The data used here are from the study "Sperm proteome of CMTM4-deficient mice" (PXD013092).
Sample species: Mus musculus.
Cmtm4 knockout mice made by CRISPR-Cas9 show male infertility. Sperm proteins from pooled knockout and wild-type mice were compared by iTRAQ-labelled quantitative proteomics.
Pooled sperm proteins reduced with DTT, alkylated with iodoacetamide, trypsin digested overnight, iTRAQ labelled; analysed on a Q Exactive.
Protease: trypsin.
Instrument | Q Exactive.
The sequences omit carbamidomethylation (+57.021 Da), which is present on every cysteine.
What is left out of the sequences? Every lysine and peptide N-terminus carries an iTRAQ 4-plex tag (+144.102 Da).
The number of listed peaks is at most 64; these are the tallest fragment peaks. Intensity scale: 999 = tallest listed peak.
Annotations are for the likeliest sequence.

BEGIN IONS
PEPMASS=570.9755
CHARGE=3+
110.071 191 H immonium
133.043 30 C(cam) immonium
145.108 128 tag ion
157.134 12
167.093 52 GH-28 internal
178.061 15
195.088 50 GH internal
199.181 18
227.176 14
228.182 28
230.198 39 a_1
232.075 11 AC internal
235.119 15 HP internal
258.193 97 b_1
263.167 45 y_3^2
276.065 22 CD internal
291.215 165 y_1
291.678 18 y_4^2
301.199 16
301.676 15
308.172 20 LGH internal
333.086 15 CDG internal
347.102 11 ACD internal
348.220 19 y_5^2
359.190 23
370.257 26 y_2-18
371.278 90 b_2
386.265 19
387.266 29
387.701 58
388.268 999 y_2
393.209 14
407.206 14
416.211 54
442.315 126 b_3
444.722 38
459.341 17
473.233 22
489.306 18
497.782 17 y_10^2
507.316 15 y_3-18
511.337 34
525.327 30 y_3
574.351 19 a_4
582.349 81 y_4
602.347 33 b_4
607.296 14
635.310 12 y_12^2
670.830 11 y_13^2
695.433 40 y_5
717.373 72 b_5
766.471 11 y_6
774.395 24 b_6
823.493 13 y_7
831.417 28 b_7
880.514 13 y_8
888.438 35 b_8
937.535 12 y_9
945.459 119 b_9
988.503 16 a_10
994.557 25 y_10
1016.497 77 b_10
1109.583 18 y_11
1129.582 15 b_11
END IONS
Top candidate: IIACDGGGGALGHPK (very strong)
Elemental formula: C68[13C]6H123N21[15N]2O21S
Error: -4.7 ppm
Explained intensity: 86%
Backbone bonds with an ion: 14 of 14
Protein: NADH dehydrogenase [ubiquinone] iron-sulfur protein 6, mitochondrial (Ndufs6, P52503)
Position in protein: 76-90
Species: Mus musculus
Order not shown by the fragments: none